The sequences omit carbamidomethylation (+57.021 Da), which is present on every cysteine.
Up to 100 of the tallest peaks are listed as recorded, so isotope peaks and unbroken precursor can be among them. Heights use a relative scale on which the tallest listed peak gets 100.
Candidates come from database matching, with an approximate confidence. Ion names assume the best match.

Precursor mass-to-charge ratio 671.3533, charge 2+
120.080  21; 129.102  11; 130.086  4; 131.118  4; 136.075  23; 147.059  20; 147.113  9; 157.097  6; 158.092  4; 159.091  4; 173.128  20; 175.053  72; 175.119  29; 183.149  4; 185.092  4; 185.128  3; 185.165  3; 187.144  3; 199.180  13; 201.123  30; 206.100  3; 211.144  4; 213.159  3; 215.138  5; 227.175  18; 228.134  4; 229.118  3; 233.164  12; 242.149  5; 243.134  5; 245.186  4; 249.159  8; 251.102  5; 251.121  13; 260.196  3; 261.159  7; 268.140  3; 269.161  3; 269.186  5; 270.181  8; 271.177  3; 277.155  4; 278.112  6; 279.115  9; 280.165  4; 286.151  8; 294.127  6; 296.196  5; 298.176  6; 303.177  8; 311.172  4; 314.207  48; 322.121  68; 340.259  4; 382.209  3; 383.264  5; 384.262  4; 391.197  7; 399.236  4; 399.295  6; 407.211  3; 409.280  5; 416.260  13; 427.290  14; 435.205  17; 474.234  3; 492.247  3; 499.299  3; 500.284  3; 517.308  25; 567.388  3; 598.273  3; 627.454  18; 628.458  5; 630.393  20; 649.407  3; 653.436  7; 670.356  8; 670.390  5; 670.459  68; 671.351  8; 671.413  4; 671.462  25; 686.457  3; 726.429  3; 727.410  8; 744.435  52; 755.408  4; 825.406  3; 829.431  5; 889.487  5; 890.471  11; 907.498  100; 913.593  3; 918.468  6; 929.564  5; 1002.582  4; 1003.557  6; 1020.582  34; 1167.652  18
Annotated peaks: 175.119 = y1+ +R | 303.177 = y2+ +Q | 416.260 = y3+ +L | 517.308 = y4+ +T | 630.393 = y5+ +L | 744.435 = y6+ +N | 907.498 = y7+ +Y | 1020.582 = y8+ +L | 1167.652 = y9+ +F | 175.053 = b1+ +[Carbamyl]-M | 322.121 = b2+ +F | 435.205 = b3+ +L | 598.273 = b4+ +Y | 158.092 = y1-NH3+ | 286.151 = y2-NH3+ | 399.236 = y3-NH3+ | 499.299 = y4-H2O+ | 500.284 = y4-NH3+ | 726.429 = y6-H2O+ | 727.410 = y6-NH3+ | 889.487 = y7-H2O+ | 890.471 = y7-NH3+ | 1003.557 = y8-NH3+ | 147.059 = a1+ | 294.127 = a2+ | 407.211 = a3+ | 671.351 = parent++ | 187.144 = internal LT-CO | 215.138 = internal LT | 228.134 = internal NL | 233.164 = internal FL-CO | 242.149 = internal LQ | 249.159 = internal LY-CO | 261.159 = internal FL | 277.155 = internal LY | 278.112 = internal YN | 391.197 = internal LYN | 492.247 = internal YNLT | 120.080 = imm. F | 136.075 = imm. Y
Best match: [Carbamyl]-MFLYNLTLQR - confident, 99%
Modified residues: carbamylation on the N-terminus
Mass error: +0.7 ppm
Explained intensity: 57%
Bond coverage: 9 of 9
Residues whose order the peaks leave open: none

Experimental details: This sample is of Homo sapiens origin. Experimental condition: clinical group: histologically normal; time: adult; material: monocytes; extract: basic reversed-phase peptide fractionation; method: basic reversed-phase fractionation, LTQ Orbitrap Elite; fraction: 06. Enzyme used for proteolysis: trypsin. For these spectra the fragmentation method was HCD.